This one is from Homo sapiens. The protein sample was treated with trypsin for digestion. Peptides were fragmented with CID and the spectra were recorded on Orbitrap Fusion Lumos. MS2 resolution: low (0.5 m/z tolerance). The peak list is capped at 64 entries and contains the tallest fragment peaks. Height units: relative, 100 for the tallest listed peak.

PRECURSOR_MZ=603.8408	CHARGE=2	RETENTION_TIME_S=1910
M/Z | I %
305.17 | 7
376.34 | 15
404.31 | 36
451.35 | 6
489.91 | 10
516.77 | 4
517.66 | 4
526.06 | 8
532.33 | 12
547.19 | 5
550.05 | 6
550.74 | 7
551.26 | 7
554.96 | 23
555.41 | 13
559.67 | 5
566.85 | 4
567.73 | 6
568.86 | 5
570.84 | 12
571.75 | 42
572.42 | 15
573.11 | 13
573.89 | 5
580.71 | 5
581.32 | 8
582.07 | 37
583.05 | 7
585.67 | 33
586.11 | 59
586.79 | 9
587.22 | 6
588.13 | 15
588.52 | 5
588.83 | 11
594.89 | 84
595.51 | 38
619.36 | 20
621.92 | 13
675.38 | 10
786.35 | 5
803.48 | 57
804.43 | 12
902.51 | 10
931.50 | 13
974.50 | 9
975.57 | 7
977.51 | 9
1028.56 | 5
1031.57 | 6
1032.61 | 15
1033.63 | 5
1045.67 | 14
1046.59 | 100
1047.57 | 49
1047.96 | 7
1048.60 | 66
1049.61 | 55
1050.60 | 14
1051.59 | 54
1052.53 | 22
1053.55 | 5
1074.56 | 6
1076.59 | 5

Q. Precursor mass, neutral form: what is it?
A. 1205.667 Da. Working: subtract the proton mass 1.00728 from the m/z, then multiply by 2.

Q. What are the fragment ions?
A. a1 at 376.34, b1 or y3 at 404.31, b2 at 532.33, parent-H2O^2 at 594.89, b3 at 619.36, y6 at 675.38, y7 or b5 at 803.48, b6 at 931.50, b7 at 1032.61, b7+i at 1033.63

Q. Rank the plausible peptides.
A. [TMTpro]-VQSPSQTR
Reliability: 0.99

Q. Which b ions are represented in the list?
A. b2, b3, b6 and b7.

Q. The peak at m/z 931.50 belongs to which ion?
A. At m/z 931.50 the ion is b6, which denotes the first 6 residues (VQSPSQ), charge 1+.

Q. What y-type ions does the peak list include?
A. y6.

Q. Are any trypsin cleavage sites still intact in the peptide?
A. No missed sites.